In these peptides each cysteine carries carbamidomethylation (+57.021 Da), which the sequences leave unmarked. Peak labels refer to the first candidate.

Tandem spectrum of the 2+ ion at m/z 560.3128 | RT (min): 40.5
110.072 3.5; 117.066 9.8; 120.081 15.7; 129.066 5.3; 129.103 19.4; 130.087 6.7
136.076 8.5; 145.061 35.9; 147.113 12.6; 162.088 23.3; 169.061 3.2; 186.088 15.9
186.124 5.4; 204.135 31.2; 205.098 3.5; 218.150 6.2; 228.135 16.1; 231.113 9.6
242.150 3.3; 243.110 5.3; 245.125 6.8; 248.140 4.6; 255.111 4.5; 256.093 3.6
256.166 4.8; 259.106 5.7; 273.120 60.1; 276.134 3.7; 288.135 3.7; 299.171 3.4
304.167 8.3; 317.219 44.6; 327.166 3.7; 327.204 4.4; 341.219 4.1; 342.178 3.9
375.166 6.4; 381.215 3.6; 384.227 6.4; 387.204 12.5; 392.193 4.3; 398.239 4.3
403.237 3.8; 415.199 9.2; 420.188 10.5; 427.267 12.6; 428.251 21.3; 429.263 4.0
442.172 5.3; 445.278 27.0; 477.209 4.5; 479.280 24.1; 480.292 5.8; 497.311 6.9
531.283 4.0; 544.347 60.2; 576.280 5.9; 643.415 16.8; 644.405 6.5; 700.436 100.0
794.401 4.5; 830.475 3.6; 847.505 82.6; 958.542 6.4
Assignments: y1 at 147.113, y2 at 204.135, y3 at 317.219, y4 at 445.278, y5 at 544.347, y6 at 643.415, y7 at 700.436, y8 at 847.505, b2 at 145.061, b3 at 273.120, b4 at 420.188, b5 at 477.209, b6 at 576.280, y1-H2O at 129.103, y1-NH3 at 130.087, y2-H2O at 186.124, y4-H2O at 427.267, y4-NH3 at 428.251, y8-NH3 at 830.475, y9-NH3 at 958.542, b3-H2O at 255.111, b3-NH3 at 256.093, a2 at 117.066, a3 at 245.125, a4 at 392.193, internal-GQ at 186.088, internal-FG at 205.098, internal-VQ at 228.135, internal-QL at 242.150, internal-QF-CO at 248.140, internal-GVV at 256.166, internal-QF at 276.134, internal-QLG at 299.171, internal-FGV at 304.167, internal-VVQ at 327.204, internal-VQL at 341.219, internal-GVVQ at 384.227, internal-VQLG at 398.239, internal-FGVV at 403.237, F immonium at 120.081
Candidate: SGQFGVVQLGK
P(correct): 0.99
Chemical formula: C50H82N14O15; Mass error: +2.4 ppm; Explained intensity: 80%; Protein match: Cytoplasmic tyrosine-protein kinase BMX (BMX, P51813); Protein positions: 425-435; Organism: Homo sapiens

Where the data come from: Sample organism: Homo sapiens. Tandem mass spectra were obtained by HCD.